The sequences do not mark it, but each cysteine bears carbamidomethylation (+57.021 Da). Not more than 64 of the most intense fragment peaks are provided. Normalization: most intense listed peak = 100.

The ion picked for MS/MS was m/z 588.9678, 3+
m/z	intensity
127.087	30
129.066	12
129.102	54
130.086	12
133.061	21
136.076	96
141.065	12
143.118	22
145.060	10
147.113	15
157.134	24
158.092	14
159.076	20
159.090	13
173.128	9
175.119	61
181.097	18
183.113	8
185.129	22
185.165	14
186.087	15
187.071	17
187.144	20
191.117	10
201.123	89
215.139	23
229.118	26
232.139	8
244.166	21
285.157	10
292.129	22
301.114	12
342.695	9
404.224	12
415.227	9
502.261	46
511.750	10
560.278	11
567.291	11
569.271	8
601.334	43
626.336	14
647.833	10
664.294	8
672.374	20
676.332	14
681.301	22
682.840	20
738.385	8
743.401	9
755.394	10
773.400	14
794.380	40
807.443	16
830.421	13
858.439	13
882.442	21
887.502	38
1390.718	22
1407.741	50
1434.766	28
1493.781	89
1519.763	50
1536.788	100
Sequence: NTHQEALLDAAVSGNPK
Confidence in the match: very high, 99%
Mods: none
Mass error: +0.8 ppm
Bond coverage: 10 of 16
From protein: Dihydroorotase (pyrC, P72170)
Location: 226-242
Protein's organism: Pseudomonas aeruginosa
Precursor neutral mass: 1763.882 Da
Residues the ladder does not order: N1-A6, G14-N15
Fragment matches: 129.102 y1-18; 130.086 y1-17; 147.113 y1; 244.166 y2; 415.227 y4; 502.261 y5; 511.750 b9^2; 601.334 y6; 672.374 y7; 681.301 b6; 743.401 y8; 794.380 b7; 858.439 y9

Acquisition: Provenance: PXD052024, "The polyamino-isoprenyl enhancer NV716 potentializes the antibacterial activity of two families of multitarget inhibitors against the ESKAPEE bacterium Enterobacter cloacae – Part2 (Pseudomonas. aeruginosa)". Organism(s): Pseudomonas aeruginosa BWHPSA046. Sample details: strain: PAO1; material: total cell lysate; extract: streptavidin enrichment of desthiobiotin-clicked proteins. The proteins were cleaved with trypsin. Mass spectrometer used: Q Exactive Plus. The software merged each recognised isotope cluster into one peak at charge 1.